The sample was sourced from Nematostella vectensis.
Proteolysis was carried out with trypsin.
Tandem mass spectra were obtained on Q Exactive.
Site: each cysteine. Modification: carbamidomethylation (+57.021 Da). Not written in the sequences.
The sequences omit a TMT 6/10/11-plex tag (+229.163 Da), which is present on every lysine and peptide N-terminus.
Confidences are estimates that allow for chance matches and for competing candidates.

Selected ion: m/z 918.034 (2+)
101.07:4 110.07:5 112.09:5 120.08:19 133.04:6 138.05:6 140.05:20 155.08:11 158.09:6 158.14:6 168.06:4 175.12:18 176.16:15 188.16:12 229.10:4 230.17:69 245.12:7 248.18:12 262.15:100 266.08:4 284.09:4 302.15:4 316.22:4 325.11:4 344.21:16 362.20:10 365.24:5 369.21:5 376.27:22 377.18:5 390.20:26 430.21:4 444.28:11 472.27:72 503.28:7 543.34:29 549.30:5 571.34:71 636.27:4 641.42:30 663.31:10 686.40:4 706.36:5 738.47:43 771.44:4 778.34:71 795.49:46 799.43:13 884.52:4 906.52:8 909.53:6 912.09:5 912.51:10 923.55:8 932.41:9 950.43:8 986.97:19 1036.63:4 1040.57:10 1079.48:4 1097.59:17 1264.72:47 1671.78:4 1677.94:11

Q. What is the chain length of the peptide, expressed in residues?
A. Residues: 13.

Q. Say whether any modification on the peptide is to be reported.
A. Nope.

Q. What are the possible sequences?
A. NQVPMLQGPPPAK
Reliability: secure

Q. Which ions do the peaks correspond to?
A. 101.07 imm. Q, 155.08 internal-GP, 229.10 internal-PM, 230.17 whole tag, 316.22 a1, 344.21 b1, 376.27 y1, 430.21 internal-MLQG, 444.28 a2, 472.27 b2, 543.34 a3, 571.34 b3, 641.42 y4, 738.47 y5, 771.44 a5, 795.49 y6, 799.43 b5, 884.52 a6, 906.52 y7-NH3, 912.51 b6, 923.55 y7, 1036.63 y8, 1040.57 b7, 1097.59 b8, 1264.72 y10

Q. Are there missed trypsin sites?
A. There are none.

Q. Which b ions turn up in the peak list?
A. b1, b2, b3, b5, b6, b7 and b8.